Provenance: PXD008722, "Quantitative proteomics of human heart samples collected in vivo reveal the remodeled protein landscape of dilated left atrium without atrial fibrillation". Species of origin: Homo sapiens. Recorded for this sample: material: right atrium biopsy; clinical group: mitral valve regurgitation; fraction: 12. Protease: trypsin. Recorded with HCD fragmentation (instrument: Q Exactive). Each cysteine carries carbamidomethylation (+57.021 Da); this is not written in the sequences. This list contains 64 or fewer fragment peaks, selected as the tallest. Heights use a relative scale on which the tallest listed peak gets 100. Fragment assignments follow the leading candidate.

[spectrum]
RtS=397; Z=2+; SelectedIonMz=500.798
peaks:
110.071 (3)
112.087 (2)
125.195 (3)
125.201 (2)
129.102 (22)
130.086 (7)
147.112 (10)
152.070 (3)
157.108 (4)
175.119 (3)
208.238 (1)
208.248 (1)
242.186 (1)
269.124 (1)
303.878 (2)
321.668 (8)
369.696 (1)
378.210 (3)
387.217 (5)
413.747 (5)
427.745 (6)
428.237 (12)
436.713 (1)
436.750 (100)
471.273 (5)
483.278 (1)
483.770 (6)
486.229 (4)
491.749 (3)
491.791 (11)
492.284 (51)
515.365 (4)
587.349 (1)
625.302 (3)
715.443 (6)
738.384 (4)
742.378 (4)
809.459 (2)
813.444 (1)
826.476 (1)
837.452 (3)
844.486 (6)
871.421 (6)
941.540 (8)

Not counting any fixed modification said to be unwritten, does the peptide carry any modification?
No, there is none to report.

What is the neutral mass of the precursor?
The m/z less the proton mass (1.00728), all multiplied by 2, is 999.581 Da.

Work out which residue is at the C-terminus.
K, lysine.

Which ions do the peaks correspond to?
y1+	147.11
y4+	515.37
y6+	715.44
y7+	844.49
b4+	486.23
b5++	321.67
b6++	378.21
b7++	427.75
y1-H2O+	129.10
y1-NH3+	130.09
y7-H2O+	826.48
b2-NH3+	269.12
b5-NH3+	625.30
b6-NH3+	738.38
b6-NH3++	369.70
b7-NH3+	837.45
p-H2O++	491.79
p-NH3++	492.28
imm R-NH3	112.09

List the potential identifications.
REAERLVK (near certain)

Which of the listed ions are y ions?
y1, y4, y6 and y7.

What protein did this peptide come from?
NADH dehydrogenase [ubiquinone] 1 beta subcomplex subunit 11, mitochondrial (NDUFB11, Q9NX14), residues 120 to 127.

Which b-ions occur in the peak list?
b4, b5, b6 and b7.